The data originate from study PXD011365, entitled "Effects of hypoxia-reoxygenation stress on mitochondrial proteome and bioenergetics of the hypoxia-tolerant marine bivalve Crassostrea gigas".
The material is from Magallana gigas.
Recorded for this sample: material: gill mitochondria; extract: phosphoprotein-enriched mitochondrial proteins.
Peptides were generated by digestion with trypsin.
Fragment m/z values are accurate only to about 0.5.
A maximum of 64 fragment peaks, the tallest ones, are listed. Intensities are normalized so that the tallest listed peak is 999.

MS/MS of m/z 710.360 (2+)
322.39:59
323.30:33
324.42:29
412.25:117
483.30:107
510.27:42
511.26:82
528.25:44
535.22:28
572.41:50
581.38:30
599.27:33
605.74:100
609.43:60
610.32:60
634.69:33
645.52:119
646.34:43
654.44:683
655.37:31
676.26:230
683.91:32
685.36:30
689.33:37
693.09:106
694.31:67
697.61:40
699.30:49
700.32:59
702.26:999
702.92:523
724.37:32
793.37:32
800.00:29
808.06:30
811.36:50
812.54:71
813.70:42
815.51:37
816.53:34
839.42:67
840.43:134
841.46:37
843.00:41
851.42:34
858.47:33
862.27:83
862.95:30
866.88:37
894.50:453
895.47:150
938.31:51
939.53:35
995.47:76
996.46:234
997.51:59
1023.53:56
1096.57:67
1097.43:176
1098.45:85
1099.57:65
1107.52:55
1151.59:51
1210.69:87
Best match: IPLTGVDDSAEFR
Confidence: confident
PTMs: none
Calculated mass: 1418.7042 Da
Intensity explained: 22%
Bond coverage: 6 of 12
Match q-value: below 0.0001
Residues whose order the peaks leave open: I1-P2, G5-V6, S9-R13
Identified fragments: {"b6": 581.38, "y11^2": 605.74, "y5": 609.43, "p-NH3^2": 702.26, "y6": 724.37, "b8-H2O": 793.37, "y7": 839.42, "y9": 995.47, "y10": 1096.57}